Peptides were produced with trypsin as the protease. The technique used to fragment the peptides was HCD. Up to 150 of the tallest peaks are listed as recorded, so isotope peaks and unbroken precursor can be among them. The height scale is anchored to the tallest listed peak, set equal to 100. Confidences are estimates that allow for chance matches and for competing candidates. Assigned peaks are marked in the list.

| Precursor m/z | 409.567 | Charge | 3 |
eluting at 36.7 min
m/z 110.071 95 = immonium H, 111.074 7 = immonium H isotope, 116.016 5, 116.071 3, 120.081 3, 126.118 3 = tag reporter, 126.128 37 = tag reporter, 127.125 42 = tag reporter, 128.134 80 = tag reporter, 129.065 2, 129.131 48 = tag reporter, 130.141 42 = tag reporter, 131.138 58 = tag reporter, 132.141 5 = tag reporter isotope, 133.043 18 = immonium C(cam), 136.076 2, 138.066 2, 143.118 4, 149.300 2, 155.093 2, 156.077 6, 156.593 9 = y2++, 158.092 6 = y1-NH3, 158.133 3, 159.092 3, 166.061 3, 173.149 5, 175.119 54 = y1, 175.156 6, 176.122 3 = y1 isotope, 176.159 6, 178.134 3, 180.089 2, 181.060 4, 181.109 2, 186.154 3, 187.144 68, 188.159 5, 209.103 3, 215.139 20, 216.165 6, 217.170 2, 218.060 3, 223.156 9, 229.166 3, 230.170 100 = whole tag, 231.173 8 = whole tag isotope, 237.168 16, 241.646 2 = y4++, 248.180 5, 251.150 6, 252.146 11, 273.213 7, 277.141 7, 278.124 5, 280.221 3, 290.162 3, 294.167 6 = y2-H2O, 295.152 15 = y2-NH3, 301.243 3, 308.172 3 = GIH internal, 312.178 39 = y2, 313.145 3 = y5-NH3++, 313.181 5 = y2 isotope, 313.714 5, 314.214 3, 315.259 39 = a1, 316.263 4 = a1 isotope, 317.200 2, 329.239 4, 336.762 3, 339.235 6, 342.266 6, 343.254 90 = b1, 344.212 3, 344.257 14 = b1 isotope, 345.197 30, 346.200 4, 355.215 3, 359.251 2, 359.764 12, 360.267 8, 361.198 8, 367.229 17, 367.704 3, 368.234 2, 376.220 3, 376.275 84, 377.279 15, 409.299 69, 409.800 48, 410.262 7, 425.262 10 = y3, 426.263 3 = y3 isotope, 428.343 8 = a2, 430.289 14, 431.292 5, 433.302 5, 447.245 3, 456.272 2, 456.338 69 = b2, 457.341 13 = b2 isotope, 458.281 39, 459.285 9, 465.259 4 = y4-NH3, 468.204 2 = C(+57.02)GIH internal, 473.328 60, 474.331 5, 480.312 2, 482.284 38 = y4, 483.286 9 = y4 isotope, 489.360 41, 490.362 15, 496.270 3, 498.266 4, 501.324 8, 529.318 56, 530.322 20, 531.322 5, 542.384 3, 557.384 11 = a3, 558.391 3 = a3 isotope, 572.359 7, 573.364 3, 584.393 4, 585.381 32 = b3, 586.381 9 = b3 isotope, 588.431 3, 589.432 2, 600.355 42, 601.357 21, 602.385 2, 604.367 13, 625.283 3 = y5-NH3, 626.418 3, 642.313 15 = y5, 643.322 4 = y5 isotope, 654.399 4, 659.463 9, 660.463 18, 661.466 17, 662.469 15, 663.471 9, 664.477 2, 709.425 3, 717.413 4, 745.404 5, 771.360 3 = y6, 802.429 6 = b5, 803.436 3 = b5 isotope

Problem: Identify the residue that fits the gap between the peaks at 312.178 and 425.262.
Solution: Observed 113.084, residue mass 113.084, matched to leucine or isoleucine (L/I).

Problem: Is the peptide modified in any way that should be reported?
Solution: Yes, the following: a TMT 6/10/11-plex tag on the N-terminus and carbamidomethylation on C4.

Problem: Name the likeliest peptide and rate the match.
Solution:
* (+229.16)-ILEC(+57.02)GIHR - 0.99

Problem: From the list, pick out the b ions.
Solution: b1, b2, b3 and b5.

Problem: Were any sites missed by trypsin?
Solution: It has none.

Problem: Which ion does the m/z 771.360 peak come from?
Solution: The m/z 771.360 peak is y6, meaning the last 6 residues (ECGIHR), charge 1+.